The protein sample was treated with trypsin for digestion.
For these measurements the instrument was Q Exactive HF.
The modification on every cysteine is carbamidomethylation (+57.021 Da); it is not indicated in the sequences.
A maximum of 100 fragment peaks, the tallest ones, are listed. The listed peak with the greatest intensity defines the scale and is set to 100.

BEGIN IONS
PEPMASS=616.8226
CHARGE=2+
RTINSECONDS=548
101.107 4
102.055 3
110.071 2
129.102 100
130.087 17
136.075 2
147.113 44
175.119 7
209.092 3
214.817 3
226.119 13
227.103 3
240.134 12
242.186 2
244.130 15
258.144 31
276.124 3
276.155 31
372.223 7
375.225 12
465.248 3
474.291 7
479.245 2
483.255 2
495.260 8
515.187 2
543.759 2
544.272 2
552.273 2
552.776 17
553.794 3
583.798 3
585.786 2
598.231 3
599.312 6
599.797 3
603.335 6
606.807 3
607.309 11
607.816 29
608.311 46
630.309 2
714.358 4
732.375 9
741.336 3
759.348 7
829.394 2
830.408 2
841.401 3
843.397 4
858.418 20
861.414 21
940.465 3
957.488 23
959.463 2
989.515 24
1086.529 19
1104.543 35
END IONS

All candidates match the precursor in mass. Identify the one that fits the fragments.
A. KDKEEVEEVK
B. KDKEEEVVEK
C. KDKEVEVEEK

Select B (KDKEEEVVEK). b and y ion matches: 15 for A, 19 for B and 14 for C.

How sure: almost certain, 99%
Identified fragments:
101.107	a1
102.055	Imm-E
129.102	y1-H2O
130.087	y1-NH3
147.113	y1
226.119	b2-H2O
227.103	b2-NH3
244.130	b2
258.144	y2-H2O
276.155	y2
372.223	b3
375.225	y3
474.291	y4
479.245	b8^2
483.255	b4-H2O
495.260	y8^2
552.776	y9^2
603.335	y5
607.816	p-H2O^2
608.311	p-NH3^2
630.309	b5
714.358	y6-H2O
732.375	y6
741.336	b6-H2O
759.348	b6
841.401	b7-NH3
858.418	b7
861.414	y7
940.465	b8-NH3
957.488	b8
989.515	y8
1086.529	b9
1104.543	y9